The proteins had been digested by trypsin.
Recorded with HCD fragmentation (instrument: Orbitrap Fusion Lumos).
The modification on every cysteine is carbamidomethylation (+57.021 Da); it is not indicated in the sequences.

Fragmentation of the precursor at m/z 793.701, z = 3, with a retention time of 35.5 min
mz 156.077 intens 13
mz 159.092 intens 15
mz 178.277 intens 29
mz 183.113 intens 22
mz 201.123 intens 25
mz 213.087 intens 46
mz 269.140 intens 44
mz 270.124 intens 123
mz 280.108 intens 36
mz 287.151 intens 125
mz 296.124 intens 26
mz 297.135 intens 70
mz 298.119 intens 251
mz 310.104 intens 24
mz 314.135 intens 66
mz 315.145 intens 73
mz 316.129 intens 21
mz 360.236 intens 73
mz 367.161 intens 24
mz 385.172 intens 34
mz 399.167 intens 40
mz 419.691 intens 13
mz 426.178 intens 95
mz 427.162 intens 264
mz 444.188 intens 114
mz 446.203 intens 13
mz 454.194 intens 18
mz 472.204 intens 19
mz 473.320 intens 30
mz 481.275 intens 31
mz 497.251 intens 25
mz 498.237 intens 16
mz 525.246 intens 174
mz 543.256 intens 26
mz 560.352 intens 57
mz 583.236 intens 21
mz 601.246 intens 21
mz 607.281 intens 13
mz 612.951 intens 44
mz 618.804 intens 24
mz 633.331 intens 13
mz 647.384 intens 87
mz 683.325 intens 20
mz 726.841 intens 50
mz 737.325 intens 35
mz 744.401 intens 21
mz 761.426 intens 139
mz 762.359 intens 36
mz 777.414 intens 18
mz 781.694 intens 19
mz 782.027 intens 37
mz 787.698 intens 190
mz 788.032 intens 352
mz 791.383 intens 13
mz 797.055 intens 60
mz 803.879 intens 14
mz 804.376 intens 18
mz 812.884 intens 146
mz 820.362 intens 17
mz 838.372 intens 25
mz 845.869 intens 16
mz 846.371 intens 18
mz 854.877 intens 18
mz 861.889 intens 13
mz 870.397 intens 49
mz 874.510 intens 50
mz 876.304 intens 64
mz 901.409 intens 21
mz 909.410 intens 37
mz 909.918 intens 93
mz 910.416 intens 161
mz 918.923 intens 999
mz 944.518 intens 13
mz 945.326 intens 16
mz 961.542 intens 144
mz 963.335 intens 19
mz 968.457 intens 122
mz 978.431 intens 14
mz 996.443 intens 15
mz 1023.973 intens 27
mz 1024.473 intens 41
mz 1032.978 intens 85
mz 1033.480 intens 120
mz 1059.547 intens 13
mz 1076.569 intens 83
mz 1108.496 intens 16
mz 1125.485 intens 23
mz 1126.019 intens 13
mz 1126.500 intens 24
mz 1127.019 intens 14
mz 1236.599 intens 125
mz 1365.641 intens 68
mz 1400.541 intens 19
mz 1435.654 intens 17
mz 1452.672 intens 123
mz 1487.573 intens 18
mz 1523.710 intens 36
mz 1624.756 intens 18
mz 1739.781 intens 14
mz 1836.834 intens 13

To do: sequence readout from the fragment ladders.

Converting the precursor at m/z 793.701 (3+) to neutral mass gives 2378.081 Da.

y ladder, read from the C-terminal end, beginning with water plus a proton (19.018):
y(n) 360.236: +341.218 = a stretch of undetermined residues
y(n) 473.320: +113.084 = L/I
y(n) 560.352: +87.032 = S
y(n) 647.384: +87.032 = S
y(n) 761.426: +114.042 = N
y(n) 874.510: +113.084 = L/I
y(n) 961.542: +87.032 = S
y(n) 1076.569: +115.027 = D
y(n) 1236.599: +160.030 = C(+57.02)
y(n) 1365.641: +129.042 = E
y(n) 1452.672: +87.031 = S
y(n) 1523.710: +71.038 = A
y(n) 1624.756: +101.046 = T
y(n) 1739.781: +115.025 = D
y(n) 1836.834: +97.053 = P
From the last y ion to the intact peptide (MH+): 542.25 = a stretch of undetermined residues

b series, reading in from the N-terminus, initial value a proton (1.007):
b2 315.145: +314.138 = perhaps Q + W (order unknown)
b3 444.188: +129.043 = E
b4 543.256: +99.068 = V

So far the sequence reads <314.138>EVPDTASECDSLNSSL<341.218>, with masses in place of the unread parts. Leu and Ile weigh the same, so both are written L.

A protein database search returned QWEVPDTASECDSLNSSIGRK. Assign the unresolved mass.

314.138 Da is QW, whose residues add up to 314.138.
341.218 Da is GRK, whose residues add up to 341.218.
Total: 2378.081 Da calculated, 2378.081 Da from the precursor.

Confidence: very strong, 99%
Annotation: 360.236 -> y3 +GRK, 473.320 -> y4 +I, 560.352 -> y5 +S, 647.384 -> y6 +S, 761.426 -> y7 +N, 874.510 -> y8 +L, 961.542 -> y9 +S, 481.275 -> y9^2, 1076.569 -> y10 +D, 1236.599 -> y11 +C, 618.804 -> y11^2, 1365.641 -> y12 +E, 683.325 -> y12^2, 1452.672 -> y13 +S, 726.841 -> y13^2, 1523.710 -> y14 +A, 762.359 -> y14^2, 1624.756 -> y15 +T, 812.884 -> y15^2, 1739.781 -> y16 +D, 870.397 -> y16^2, 1836.834 -> y17 +P, 918.923 -> y17^2, 968.457 -> y18^2 +V, 1032.978 -> y19^2 +E, 1126.019 -> y20^2 +W, 315.145 -> b2 +QW, 444.188 -> b3 +E, 543.256 -> b4 +V, 744.401 -> y7-NH3, 944.518 -> y9-NH3, 1059.547 -> y10-NH3, 1435.654 -> y13-NH3, 803.879 -> y15-H2O^2, 804.376 -> y15-NH3^2, 861.889 -> y16-NH3^2, 909.918 -> y17-H2O^2, 910.416 -> y17-NH3^2, 1023.973 -> y19-H2O^2, 1024.473 -> y19-NH3^2, 297.135 -> b2-H2O, 298.119 -> b2-NH3, 426.178 -> b3-H2O, 427.162 -> b3-NH3, 525.246 -> b4-H2O, 737.325 -> b6-H2O, 838.372 -> b7-H2O, 909.410 -> b8-H2O, 996.443 -> b9-H2O, 1125.485 -> b10-H2O, 1400.541 -> b12-H2O, 1487.573 -> b13-H2O, 287.151 -> a2, 787.698 -> p-H2O^3, 788.032 -> p-NH3^3, 183.113 -> int SL-H2O, 201.123 -> int SL, 213.087 -> int PD, 296.124 -> int PDT-H2O, 314.135 -> int PDT, 316.129 -> int WE, 385.172 -> int PDTA, 472.204 -> int PDTAS, 601.246 -> int PDTASE, 159.092 -> immonium W, 1033.480 -> y19^2 M+1